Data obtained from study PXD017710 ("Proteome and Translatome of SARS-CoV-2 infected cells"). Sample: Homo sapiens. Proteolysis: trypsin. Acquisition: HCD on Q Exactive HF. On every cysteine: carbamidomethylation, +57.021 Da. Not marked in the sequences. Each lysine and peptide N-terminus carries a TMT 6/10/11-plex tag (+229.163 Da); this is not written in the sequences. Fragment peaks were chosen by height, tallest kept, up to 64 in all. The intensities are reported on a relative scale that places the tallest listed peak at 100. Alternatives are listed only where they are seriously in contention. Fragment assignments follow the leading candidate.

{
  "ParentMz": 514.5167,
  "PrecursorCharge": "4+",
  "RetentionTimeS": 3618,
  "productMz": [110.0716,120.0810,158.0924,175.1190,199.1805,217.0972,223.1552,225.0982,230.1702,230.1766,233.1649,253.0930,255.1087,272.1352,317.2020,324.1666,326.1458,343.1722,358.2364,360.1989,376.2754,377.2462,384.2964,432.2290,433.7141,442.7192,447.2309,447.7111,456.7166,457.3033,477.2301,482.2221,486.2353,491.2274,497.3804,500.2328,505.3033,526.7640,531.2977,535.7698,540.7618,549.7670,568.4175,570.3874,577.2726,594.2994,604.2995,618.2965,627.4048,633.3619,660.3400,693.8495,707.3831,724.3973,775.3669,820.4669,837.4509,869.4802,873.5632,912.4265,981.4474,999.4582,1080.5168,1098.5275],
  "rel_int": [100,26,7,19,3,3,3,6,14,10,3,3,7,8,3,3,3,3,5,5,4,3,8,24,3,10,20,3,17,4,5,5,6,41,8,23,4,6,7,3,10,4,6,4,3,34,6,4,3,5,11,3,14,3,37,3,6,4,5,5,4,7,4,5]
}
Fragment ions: y1 at 175.12; y3 at 360.20; y4 at 447.23; y5 at 594.30; y6 at 707.38; y7 at 820.47; b1 at 317.20; b2 at 432.23; b3 at 531.30; b4 at 660.34; b5 at 775.37; b6 at 912.43; b6²⁺ at 456.72; b7 at 999.46; b7²⁺ at 500.23; b8 at 1098.53; b8²⁺ at 549.77; b9²⁺ at 618.30; y1-NH3 at 158.09; y2-NH3 at 272.14; y3-NH3 at 343.17; y5-NH3 at 577.27; b6-H2O²⁺ at 447.71; b7-H2O at 981.45; b7-H2O²⁺ at 491.23; b8-H2O at 1080.52; b8-H2O²⁺ at 540.76; internal HS at 225.10; internal DH at 253.09; internal HSV at 324.17; Imm-H at 110.07; Imm-F at 120.08; cleaved tag at 230.17
Rank 1: SDVEDHSVHLLFSANR
Est. probability: 99%
Could also be: none in contention
Mods: only the fixed ones
Calculated mass: 2054.0384 Da
Precursor mass error: -0.3 ppm
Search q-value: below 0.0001
Protein match: Thymidylate kinase (DTYMK, P23919)
Protein's organism: Homo sapiens
Neutral mass: 2054.038 Da
Order taken from the database: A14-N15